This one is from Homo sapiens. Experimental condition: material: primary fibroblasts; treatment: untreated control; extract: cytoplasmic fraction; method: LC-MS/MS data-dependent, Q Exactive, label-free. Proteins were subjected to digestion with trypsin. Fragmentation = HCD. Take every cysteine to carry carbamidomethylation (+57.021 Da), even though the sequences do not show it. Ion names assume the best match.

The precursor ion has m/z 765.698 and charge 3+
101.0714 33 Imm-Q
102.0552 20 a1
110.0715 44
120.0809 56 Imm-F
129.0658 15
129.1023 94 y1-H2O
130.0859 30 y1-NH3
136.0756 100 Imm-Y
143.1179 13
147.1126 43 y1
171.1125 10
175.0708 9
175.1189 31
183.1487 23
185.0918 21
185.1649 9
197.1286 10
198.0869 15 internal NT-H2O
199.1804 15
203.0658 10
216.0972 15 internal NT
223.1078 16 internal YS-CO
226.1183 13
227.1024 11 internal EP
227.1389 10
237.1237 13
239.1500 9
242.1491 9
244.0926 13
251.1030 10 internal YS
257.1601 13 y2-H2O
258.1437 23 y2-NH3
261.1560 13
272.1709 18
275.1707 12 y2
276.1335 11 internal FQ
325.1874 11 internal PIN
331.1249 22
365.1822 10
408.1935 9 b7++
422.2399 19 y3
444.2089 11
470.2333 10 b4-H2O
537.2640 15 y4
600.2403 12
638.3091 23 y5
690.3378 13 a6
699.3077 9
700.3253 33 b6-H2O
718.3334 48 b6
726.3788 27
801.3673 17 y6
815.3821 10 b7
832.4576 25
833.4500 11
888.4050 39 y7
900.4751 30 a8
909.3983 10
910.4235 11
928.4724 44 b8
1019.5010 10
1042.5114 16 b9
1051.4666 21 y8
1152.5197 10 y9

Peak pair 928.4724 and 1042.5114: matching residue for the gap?
Here the gap is 114.0390, a match for asparagine (N) with its residue mass of 114.0429.

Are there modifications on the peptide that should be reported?
No modification to report.

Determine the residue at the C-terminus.
Lysine, symbol K.

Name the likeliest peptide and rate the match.
- ETTRTEPINTTYSYTDFQK, probability 99%

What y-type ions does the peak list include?
y1, y2, y3, y4, y5, y6, y7, y8 and y9.

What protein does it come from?
DDB1- and CUL4-associated factor 16 (DCAF16, Q9NXF7), residues 188 to 206.